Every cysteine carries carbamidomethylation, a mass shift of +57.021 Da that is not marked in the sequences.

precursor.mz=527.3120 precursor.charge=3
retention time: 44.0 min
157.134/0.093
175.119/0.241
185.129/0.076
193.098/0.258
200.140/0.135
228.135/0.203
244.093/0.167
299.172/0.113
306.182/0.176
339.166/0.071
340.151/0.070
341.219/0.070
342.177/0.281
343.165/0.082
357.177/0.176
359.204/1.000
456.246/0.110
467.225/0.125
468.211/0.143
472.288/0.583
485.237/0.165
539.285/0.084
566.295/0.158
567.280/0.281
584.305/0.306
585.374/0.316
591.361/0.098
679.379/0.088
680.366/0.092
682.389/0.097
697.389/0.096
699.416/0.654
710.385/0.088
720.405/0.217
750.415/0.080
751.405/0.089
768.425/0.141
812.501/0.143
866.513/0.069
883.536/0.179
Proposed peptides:
* QLDQVIAINLLPSR, 99%
Mods: none
Calculated mass: 1578.9093 Da
Explained intensity: 86%
Precursor neutral mass: 1578.914 Da
Interpreted peaks:
157.13,internal-IA-CO
175.12,y1
185.13,internal-IA
228.14,y4-NH3++
244.09,internal-DQ
299.17,internal-AIN
339.17,b3-H2O
340.15,b3-NH3
341.22,internal-QVI
342.18,y3-NH3
343.17,internal-DQV
357.18,b3
359.20,y3
456.25,internal-LDQV
467.23,b4-H2O
468.21,b4-NH3
472.29,y4
485.24,b4
566.30,b5-H2O
567.28,b5-NH3
584.31,b5
585.37,y5
679.38,b6-H2O
680.37,b6-NH3
682.39,y6-NH3
697.39,b6
699.42,y6
750.42,b7-H2O
751.41,b7-NH3
768.43,b7
812.50,y7
866.51,y8-NH3
883.54,y8

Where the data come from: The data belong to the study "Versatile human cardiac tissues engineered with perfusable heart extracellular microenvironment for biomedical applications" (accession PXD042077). Species: Sus scrofa domesticus. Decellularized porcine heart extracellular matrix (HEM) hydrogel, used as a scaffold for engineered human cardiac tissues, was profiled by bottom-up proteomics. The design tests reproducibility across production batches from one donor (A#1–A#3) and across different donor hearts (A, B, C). The sample: material: decellularized heart extracellular matrix hydrogel. The peptides result from digestion with trypsin. Acquired on Q Exactive HF with HCD.